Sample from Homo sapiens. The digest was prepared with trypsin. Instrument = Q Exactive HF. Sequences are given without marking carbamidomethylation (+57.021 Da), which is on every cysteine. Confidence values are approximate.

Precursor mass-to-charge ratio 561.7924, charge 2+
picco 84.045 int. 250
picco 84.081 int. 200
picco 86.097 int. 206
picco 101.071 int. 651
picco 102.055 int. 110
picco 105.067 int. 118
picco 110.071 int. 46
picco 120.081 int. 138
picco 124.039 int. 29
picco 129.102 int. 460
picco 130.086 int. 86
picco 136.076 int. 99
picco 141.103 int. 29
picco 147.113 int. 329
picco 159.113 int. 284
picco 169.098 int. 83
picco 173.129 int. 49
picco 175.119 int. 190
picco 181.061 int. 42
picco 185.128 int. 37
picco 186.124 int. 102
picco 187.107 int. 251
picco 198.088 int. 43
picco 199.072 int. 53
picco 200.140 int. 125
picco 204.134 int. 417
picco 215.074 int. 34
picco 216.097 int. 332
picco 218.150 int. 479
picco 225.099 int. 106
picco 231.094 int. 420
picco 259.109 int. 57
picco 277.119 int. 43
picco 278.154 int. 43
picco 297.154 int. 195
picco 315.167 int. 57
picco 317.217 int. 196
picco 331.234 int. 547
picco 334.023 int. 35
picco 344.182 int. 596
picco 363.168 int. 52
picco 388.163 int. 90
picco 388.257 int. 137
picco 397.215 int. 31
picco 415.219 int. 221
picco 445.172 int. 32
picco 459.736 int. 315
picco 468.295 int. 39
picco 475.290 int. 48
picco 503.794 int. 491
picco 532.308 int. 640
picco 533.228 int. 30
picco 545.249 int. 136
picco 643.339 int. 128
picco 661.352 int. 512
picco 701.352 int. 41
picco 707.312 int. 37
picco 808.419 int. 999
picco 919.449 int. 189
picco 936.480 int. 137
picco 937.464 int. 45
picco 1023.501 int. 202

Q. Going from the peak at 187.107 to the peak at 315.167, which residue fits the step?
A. With a residue mass of 128.059, glutamine (Q) matches the gap of 128.060.

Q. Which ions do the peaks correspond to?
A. imm(E-H2O) = 84.045; imm(K-NH3) = 84.081; imm(L/I) = 86.097; imm(Q) = 101.071; imm(E) = 102.055; imm(F) = 120.081; y1-H2O = 129.102; y1-NH3 = 130.086; y1 = 147.113; a2 = 159.113; b2-H2O = 169.098; internal AL = 185.128; y2-H2O = 186.124; b2 = 187.107; internal SQ-H2O = 198.088; y2 = 204.134; internal SQ = 216.097; internal FE-H2O = 259.109; internal FE = 277.119; b3-H2O = 297.154; b3 = 315.167; y3 = 317.217; internal SQF = 363.168; y4 = 388.257; y9-H2O(2+) = 459.736; y5 = 475.290; y6 = 532.308; y7-H2O = 643.339; y7 = 661.352; y8 = 808.419; b9 = 919.449; y9 = 936.480; y10 = 1023.501

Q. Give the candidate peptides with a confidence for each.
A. VSQFEGSALGK
Probability: 99%
Alternatives: none in contention

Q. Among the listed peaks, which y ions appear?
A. y1, y2, y3, y4, y5, y6, y7, y8, y9 and y10.

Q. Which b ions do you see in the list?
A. b2, b3 and b9.

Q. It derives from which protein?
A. Apolipoprotein A-I (APOA1, P02647), residues 54 to 64.